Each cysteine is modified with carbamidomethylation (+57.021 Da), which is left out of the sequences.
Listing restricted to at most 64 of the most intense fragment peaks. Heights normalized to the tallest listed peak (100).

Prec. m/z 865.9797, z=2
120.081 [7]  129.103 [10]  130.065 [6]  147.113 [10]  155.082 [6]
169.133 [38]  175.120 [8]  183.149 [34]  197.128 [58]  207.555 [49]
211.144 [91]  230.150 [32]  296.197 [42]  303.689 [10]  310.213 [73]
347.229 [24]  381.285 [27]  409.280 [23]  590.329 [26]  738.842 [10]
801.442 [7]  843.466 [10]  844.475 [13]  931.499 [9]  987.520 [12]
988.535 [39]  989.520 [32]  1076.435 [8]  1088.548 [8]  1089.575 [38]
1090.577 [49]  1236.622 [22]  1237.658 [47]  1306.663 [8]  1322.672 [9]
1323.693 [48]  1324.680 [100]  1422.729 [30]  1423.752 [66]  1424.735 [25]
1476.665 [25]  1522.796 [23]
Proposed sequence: LPVVSFTGSGPVGWSLK
ID confidence: 99%
Chemical formula: C82H127N19O22 | Calculated monoisotopic mass: 1729.9403 Da | Matched intensity: 33% | Bonds covered: 9 of 16 | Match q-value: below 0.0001 | Protein match: NAD-dependent aldehyde dehydrogenase (RAM_03975, A0A9R0NRG6) | Protein positions: 225-241 | Taxon: Amycolatopsis mediterranei | Observed mass: 1729.945 Da
Peak identities: 147.113: y1, 347.229: y3, 590.329: y5, 843.466: y8, 987.520: y10, 1322.672: y13, 211.144: b2, 310.213: b3, 409.280: b4, 801.442: b8, 129.103: y1-H2O, 183.149: a2, 381.285: a4, 296.197: internal-PVV, 120.081: immonium F

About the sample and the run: The sample was obtained from Amycolatopsis mediterranei S699. Sample details: material: cells. Proteins were subjected to digestion with trypsin. Spectra were acquired on Q Exactive.